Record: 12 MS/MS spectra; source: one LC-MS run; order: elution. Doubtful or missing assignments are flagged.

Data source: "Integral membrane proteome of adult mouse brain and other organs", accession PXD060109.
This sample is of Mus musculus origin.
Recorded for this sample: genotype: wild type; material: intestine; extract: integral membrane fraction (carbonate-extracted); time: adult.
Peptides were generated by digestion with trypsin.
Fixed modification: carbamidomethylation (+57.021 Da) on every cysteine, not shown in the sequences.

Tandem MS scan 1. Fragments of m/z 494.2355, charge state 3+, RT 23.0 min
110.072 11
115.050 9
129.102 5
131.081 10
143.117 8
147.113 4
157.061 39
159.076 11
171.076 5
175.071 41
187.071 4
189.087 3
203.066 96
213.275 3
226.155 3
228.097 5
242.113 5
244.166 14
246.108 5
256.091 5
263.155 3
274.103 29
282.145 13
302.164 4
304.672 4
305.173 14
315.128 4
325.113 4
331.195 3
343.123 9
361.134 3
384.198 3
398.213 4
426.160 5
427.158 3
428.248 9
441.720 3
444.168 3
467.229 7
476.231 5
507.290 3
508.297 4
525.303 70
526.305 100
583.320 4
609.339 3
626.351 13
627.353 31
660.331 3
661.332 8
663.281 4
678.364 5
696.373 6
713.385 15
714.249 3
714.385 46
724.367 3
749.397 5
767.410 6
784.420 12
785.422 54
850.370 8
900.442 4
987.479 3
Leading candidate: unidentified
Observed mass: 1479.685 Da
Several fragments fit a peptide of similar m/z: SDASTPPSPK (2+, m/z 493.74): y1 147.113, b2 203.066, y2 244.166, b3 274.103, y3 331.195, b4 361.134, y4 428.248, y5 525.303, y6 626.351, y7 713.385, y8 784.420

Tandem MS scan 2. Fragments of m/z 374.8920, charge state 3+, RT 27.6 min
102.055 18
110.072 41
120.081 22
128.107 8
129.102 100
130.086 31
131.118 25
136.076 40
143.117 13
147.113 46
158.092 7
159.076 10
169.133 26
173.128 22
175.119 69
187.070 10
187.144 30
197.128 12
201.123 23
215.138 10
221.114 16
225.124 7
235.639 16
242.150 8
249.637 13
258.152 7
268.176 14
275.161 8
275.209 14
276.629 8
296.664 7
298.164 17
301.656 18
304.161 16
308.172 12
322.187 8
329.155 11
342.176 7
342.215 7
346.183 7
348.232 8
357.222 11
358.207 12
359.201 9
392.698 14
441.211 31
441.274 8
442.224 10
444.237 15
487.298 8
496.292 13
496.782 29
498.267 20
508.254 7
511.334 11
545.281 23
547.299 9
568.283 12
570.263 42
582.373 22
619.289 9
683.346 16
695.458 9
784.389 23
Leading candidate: LQGEIAHVKK
Probability: 90%
Taxon: Homo sapiens
Observed mass: 1121.654 Da
Assigned peaks:
102.055 imm E
110.072 imm H
129.102 y1-H2O
130.086 y1-NH3
147.113 y1
225.124 b2-NH3
242.150 b2
275.209 y2
308.172 int. AHV
322.187 int. IAH
348.232 y6++
496.292 y9-H2O++
496.782 y9-NH3++
511.334 y4
582.373 y5
695.458 y6

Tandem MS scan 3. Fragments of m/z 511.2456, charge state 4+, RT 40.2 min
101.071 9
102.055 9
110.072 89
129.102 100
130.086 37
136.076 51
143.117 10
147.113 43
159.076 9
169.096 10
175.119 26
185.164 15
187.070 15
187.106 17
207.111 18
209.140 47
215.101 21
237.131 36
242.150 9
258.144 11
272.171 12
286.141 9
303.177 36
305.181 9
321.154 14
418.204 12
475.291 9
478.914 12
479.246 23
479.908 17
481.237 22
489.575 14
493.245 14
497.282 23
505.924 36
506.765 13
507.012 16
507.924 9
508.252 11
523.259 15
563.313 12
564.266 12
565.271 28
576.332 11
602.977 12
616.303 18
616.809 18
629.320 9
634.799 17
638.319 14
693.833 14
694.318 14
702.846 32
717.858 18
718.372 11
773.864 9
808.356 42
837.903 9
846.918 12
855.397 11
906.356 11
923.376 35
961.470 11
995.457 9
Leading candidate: no confident match
Observed mass: 2040.953 Da

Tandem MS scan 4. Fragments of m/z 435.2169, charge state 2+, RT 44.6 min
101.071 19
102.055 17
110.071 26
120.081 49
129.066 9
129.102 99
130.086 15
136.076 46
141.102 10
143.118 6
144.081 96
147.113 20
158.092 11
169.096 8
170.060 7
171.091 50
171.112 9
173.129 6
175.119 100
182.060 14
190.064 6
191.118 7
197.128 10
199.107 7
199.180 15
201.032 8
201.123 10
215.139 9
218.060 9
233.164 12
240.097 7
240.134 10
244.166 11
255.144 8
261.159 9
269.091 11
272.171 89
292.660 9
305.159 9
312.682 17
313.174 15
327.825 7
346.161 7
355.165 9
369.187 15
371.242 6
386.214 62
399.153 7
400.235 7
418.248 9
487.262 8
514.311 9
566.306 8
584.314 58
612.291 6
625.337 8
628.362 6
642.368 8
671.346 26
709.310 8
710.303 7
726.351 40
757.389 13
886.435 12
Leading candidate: unidentified
Observed mass: 868.419 Da

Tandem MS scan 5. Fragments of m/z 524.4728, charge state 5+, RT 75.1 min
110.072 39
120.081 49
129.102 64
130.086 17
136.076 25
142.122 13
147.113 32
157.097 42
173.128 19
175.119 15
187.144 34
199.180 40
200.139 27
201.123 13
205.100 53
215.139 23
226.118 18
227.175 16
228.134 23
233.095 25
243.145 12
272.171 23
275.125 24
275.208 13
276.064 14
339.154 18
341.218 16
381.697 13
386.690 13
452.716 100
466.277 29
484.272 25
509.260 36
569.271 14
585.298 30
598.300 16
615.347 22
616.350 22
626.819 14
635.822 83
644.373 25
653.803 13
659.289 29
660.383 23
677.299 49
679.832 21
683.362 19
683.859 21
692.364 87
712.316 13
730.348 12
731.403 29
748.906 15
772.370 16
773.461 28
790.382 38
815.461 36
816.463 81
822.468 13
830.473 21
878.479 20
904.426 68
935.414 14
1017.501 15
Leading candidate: NLSVEVRSVRSMLEEVISNWDR
Probability: 60%
Competing matches: none of these (prob. 40%)
Observed mass: 2617.328 Da
Assigned peaks:
175.119 y1
200.139 a2
228.134 b2
339.154 y5++
386.690 y6-H2O++
659.289 y5-H2O
677.299 y5
772.370 y6-H2O
790.382 y6

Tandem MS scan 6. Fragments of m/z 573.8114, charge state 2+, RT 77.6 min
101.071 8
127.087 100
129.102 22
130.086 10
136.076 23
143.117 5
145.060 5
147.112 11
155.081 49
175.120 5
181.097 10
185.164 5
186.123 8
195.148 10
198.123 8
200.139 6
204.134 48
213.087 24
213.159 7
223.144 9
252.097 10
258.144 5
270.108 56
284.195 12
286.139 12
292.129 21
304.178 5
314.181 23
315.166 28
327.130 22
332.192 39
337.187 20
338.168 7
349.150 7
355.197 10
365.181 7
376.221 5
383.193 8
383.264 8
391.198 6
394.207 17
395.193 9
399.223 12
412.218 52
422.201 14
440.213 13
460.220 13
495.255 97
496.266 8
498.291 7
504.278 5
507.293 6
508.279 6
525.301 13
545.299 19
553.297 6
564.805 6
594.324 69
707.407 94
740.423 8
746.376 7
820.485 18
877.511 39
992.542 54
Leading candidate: none found
Observed mass: 1145.608 Da

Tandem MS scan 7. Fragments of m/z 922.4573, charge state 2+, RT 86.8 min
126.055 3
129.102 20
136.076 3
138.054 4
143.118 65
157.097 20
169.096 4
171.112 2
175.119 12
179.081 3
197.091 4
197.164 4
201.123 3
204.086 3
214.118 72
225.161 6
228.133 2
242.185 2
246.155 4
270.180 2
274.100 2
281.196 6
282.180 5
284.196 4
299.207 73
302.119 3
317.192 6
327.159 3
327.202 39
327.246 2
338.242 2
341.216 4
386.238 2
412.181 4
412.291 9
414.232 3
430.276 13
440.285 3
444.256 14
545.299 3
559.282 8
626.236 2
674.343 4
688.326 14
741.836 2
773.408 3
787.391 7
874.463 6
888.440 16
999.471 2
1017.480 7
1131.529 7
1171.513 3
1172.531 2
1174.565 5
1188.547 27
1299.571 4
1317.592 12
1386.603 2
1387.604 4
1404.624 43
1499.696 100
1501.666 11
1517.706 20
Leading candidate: unidentified
Observed mass: 1842.900 Da

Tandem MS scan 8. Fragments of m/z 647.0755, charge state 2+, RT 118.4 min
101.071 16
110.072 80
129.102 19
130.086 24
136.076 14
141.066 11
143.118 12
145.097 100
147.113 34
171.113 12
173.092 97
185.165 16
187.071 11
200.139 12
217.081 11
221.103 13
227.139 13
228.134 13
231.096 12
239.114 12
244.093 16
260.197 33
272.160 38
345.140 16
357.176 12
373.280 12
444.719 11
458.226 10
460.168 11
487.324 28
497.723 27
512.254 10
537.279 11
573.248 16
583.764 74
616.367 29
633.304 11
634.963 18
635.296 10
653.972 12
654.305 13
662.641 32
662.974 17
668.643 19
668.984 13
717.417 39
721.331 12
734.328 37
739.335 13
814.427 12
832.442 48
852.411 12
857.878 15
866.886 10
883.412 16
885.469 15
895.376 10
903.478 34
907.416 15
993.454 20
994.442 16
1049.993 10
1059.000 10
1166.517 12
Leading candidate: not identified
Observed mass: 1292.136 Da
Several fragments fit a peptide of similar m/z: TAVIDHHNYDVSDLGQHTLIVADTENLLK (5+, m/z 647.13): y1 147.113, b2 173.092, y2 260.197, b3 272.160, y3 373.280, y4 487.324, y5 616.367, y6 717.417, y7 832.442, y8 903.478, b10 1166.517

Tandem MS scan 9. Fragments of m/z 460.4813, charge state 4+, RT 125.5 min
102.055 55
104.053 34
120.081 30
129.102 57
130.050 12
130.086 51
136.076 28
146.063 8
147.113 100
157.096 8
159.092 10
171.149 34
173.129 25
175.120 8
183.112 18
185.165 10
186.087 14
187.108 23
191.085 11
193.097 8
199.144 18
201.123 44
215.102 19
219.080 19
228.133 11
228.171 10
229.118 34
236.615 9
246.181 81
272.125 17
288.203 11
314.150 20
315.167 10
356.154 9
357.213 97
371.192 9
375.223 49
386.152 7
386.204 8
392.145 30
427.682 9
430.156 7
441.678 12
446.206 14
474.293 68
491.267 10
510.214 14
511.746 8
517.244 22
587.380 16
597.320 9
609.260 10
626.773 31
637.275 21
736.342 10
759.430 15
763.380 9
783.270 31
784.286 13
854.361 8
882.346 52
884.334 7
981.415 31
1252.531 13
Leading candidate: unknown
Observed mass: 1837.896 Da

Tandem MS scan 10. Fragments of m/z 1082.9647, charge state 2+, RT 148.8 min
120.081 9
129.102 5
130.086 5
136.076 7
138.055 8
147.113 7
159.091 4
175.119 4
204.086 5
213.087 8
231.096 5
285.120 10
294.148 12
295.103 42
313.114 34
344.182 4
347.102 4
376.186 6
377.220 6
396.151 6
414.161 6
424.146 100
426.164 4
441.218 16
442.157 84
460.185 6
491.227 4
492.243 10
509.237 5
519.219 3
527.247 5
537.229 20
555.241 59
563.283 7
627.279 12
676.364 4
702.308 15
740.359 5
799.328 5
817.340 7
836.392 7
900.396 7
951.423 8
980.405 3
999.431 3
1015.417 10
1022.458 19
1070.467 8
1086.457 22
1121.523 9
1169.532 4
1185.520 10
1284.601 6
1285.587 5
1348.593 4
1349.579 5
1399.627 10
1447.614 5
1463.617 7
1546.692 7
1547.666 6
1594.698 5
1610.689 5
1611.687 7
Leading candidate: unassigned
Observed mass: 2163.915 Da

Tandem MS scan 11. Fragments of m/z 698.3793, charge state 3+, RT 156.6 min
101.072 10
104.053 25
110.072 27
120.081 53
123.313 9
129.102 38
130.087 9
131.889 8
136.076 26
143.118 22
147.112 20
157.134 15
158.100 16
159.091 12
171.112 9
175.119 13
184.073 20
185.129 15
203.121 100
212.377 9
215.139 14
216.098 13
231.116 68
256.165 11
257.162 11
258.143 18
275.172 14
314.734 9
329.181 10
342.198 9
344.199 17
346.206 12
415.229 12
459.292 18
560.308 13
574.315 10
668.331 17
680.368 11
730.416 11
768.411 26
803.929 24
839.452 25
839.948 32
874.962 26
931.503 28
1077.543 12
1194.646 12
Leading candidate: no confident match
Observed mass: 2092.116 Da

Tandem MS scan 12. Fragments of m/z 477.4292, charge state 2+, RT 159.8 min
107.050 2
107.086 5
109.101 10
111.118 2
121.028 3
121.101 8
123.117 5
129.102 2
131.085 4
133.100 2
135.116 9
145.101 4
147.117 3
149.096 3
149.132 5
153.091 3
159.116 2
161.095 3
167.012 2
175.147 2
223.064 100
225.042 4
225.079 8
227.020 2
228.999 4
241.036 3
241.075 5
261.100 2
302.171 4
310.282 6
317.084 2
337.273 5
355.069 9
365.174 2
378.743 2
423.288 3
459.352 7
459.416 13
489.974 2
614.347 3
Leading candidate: unidentified
Observed mass: 952.844 Da